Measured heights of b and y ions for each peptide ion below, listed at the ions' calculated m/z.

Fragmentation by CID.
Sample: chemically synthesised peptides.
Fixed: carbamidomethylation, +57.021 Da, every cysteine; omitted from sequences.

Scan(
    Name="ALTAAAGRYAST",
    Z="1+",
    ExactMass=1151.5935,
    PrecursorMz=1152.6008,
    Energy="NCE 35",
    peaks={357.213: (2, "b4"), 428.250: (7, "b5"), 441.198: (1, "y4"), 499.287: (8, "b6"), 556.309: (5, "b7"), 597.299: (7, "y5"), 654.321: (9, "y6"), 712.410: (79, "b8"), 725.358: (11, "y7"), 796.395: (19, "y8"), 867.432: (21, "y9"), 875.473: (18, "b9"), 946.510: (26, "b10"), 968.480: (14, "y10"), 1033.542: (100, "b11"), 1081.564: (4, "y11")}
)

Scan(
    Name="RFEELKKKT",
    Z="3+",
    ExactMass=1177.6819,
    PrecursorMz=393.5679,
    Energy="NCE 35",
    peaks={120.066: (3, "y1"), 309.221: (83, "y5 2+"), 373.742: (100, "y6 2+"), 376.255: (7, "y3"), 433.219: (21, "b3"), 466.272: (14, "b7 2+"), 504.350: (7, "y4"), 530.319: (45, "b8 2+"), 562.262: (65, "b4"), 675.346: (7, "b5"), 803.441: (7, "b6")}
)

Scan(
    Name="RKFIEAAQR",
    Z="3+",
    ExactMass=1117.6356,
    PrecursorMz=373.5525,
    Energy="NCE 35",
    peaks={143.105: (1, "b2 2+"), 175.119: (23, "y1"), 187.611: (3, "y3 2+"), 216.640: (3, "b3 2+"), 223.130: (4, "y4 2+"), 273.182: (17, "b4 2+"), 285.203: (9, "b2"), 303.178: (25, "y2"), 337.703: (16, "b5 2+"), 344.193: (9, "y6 2+"), 408.740: (6, "b7 2+"), 417.727: (3, "y7 2+"), 432.272: (10, "b3"), 445.252: (100, "y4"), 472.769: (6, "b8 2+"), 481.775: (4, "y8 2+"), 545.356: (17, "b4"), 574.294: (41, "y5"), 674.398: (4, "b5"), 687.378: (3, "y6")}
)

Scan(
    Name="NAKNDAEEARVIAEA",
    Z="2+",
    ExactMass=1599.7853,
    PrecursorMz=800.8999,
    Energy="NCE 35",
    peaks={290.135: (2, "y3"), 314.182: (4, "b3"), 403.219: (2, "y4"), 428.225: (5, "b4"), 429.738: (2, "y8 2+"), 502.287: (2, "y5"), 543.252: (21, "b5"), 550.260: (11, "b10 2+"), 587.291: (1, "y11 2+"), 599.794: (28, "b11 2+"), 614.289: (9, "b6"), 656.336: (71, "b12 2+"), 658.388: (21, "y6"), 691.855: (54, "b13 2+"), 708.360: (50, "y13 2+"), 729.425: (39, "y7"), 743.332: (11, "b7"), 743.878: (19, "y14 2+"), 756.376: (100, "b14 2+"), 858.468: (31, "y8"), 872.374: (11, "b8"), 943.412: (6, "b9"), 987.511: (26, "y9"), 1058.548: (44, "y10"), 1099.513: (10, "b10"), 1173.575: (31, "y11"), 1198.581: (16, "b11"), 1287.618: (64, "y12"), 1311.665: (7, "b12"), 1382.702: (4, "b13"), 1415.713: (5, "y13")}
)

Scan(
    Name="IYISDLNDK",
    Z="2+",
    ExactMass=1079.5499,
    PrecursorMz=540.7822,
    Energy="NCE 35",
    peaks={277.155: (47, "b2"), 376.183: (3, "y3"), 390.239: (11, "b3"), 402.709: (2, "y7 2+"), 477.271: (4, "b4"), 484.240: (3, "y8 2+"), 489.267: (4, "y4"), 592.298: (3, "b5"), 604.294: (7, "y5"), 691.326: (41, "y6"), 705.382: (2, "b6"), 804.410: (100, "y7"), 934.452: (1, "b8"), 967.473: (6, "y8")}
)

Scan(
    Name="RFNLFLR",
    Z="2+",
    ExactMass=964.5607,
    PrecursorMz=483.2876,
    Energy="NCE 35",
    peaks={175.119: (53, "y1"), 288.203: (6, "y2"), 304.177: (3, "b2"), 418.220: (16, "b3"), 435.271: (9, "y3"), 531.304: (38, "b4"), 548.355: (12, "y4"), 662.398: (38, "y5"), 678.372: (75, "b5"), 791.456: (100, "b6"), 809.467: (56, "y6")}
)

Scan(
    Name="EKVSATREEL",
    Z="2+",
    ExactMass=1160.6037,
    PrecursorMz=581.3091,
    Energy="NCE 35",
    peaks={258.145: (13, "b2"), 357.213: (39, "b3"), 515.282: (30, "b5"), 516.788: (26, "y9 2+"), 546.288: (9, "y4"), 647.336: (26, "y5"), 718.373: (26, "y6"), 805.405: (100, "y7"), 904.473: (83, "y8")}
)

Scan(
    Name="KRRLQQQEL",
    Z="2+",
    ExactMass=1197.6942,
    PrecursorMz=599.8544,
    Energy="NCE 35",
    peaks={285.203: (4, "b2"), 389.203: (4, "y3"), 405.756: (10, "b6 2+"), 441.304: (5, "b3"), 469.786: (14, "b7 2+"), 517.262: (8, "y4"), 534.307: (100, "b8 2+"), 535.807: (30, "y8 2+"), 554.389: (4, "b4"), 645.320: (1, "y5"), 682.447: (3, "b5"), 758.404: (1, "y6"), 914.505: (11, "y7")}
)

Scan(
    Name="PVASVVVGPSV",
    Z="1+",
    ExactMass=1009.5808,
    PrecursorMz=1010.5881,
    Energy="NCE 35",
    peaks={355.198: (6, "b4"), 454.266: (32, "b5"), 458.261: (15, "y5"), 553.334: (92, "b6"), 557.329: (62, "y6"), 656.398: (23, "y7"), 709.424: (2, "b8"), 743.430: (9, "y8"), 806.477: (2, "b9"), 893.509: (100, "b10")}
)

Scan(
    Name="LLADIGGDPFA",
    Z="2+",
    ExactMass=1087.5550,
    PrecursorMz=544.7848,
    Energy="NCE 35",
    peaks={227.175: (6, "b2"), 237.123: (5, "y2"), 334.176: (19, "y3"), 413.239: (19, "b4"), 449.203: (5, "y4"), 506.225: (11, "y5"), 526.324: (100, "b5"), 563.246: (23, "y6"), 676.330: (6, "y7"), 755.393: (22, "b8"), 791.357: (6, "y8"), 852.446: (8, "b9"), 862.394: (6, "y9"), 975.478: (2, "y10"), 999.515: (8, "b10")}
)

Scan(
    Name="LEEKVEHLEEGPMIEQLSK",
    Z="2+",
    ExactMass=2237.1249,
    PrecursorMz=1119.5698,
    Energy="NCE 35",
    peaks={347.229: (2, "y3"), 372.177: (4, "b3"), 475.287: (10, "y4"), 500.271: (6, "b4"), 599.340: (18, "b5"), 604.330: (18, "y5"), 630.811: (1, "y11 2+"), 687.353: (2, "y12 2+"), 695.846: (1, "b12 2+"), 717.414: (11, "y6"), 728.383: (18, "b6"), 755.882: (4, "y13 2+"), 761.366: (2, "b13 2+"), 817.908: (3, "b14 2+"), 820.403: (2, "y14 2+"), 848.455: (7, "y7"), 865.441: (37, "b7"), 869.938: (5, "y15 2+"), 882.430: (10, "b15 2+"), 933.985: (20, "y16 2+"), 945.507: (30, "y8"), 946.459: (31, "b16 2+"), 978.525: (64, "b8"), 998.506: (54, "y17 2+"), 1002.529: (100, "y9"), 1046.517: (37, "b18 2+"), 1063.028: (21, "y18 2+"), 1107.568: (38, "b9"), 1131.571: (25, "y10"), 1236.611: (71, "b10"), 1260.614: (53, "y11"), 1293.632: (27, "b11"), 1373.698: (35, "y12"), 1390.685: (1, "b12"), 1510.757: (61, "y13"), 1521.725: (15, "b13"), 1634.809: (28, "b14"), 1639.800: (27, "y14"), 1738.868: (13, "y15"), 1763.852: (16, "b15"), 1891.911: (6, "b16")}
)

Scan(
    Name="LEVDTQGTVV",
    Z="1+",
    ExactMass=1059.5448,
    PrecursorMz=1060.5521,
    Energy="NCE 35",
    peaks={503.282: (2, "y5"), 604.330: (3, "y6"), 686.336: (8, "b6"), 719.357: (2, "y7"), 743.357: (5, "b7"), 818.425: (4, "y8"), 844.405: (28, "b8"), 943.473: (100, "b9")}
)

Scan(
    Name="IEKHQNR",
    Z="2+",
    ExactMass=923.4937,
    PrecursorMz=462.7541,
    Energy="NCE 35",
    peaks={175.119: (7, "y1"), 243.134: (12, "b2"), 277.643: (19, "y4 2+"), 289.162: (7, "y2"), 318.677: (2, "b5 2+"), 341.691: (56, "y5 2+"), 371.229: (9, "b3"), 375.698: (3, "b6 2+"), 406.212: (17, "y6 2+"), 417.220: (31, "y3"), 508.288: (5, "b4"), 554.279: (100, "y4"), 636.346: (7, "b5"), 682.374: (23, "y5"), 750.389: (5, "b6"), 811.417: (3, "y6")}
)